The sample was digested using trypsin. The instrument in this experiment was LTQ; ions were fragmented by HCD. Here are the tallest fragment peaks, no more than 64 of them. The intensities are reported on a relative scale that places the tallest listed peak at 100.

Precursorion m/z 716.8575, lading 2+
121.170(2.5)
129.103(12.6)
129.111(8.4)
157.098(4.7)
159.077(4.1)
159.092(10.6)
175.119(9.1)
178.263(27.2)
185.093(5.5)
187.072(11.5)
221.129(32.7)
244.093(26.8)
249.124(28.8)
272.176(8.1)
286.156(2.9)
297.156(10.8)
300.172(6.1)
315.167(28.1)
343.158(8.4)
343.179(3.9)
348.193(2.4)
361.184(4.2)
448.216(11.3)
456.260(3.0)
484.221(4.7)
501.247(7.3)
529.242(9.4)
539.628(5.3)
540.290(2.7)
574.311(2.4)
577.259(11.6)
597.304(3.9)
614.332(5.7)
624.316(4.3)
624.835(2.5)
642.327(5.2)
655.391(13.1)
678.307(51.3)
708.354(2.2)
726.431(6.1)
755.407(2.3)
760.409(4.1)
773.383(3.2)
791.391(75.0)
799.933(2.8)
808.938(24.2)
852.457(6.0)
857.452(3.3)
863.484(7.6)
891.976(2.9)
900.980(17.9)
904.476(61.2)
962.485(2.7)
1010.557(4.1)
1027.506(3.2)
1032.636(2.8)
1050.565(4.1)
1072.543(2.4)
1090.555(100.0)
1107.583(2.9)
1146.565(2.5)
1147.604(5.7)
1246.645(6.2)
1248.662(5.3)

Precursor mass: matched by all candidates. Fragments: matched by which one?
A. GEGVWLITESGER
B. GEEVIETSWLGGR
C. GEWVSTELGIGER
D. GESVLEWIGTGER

Answer: A, GEGVWLITESGER. Count of matched b and y ions: 15 for A, 3 for B, 5 for C and 5 for D.

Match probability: 99%
Fragment matches: internal GV-CO at 129.10, internal GV at 157.10, a2 at 159.08, Imm-W at 159.09, y1 at 175.12, b2 at 187.07, b3 at 244.09, internal WL-CO at 272.18, internal VW at 286.16, internal WL at 300.17, a4 at 315.17, b4 at 343.16, internal GVW at 343.18, y3 at 361.18, y4 at 448.22, internal GVWL at 456.26, a5 at 501.25, b5 at 529.24, y5 at 577.26, a6 at 614.33, b6-H2O at 624.32, b6 at 642.33, y6 at 678.31, b7 at 755.41, y7-H2O at 773.38, y7 at 791.39, y8 at 904.48, y9 at 1090.56, y11 at 1246.65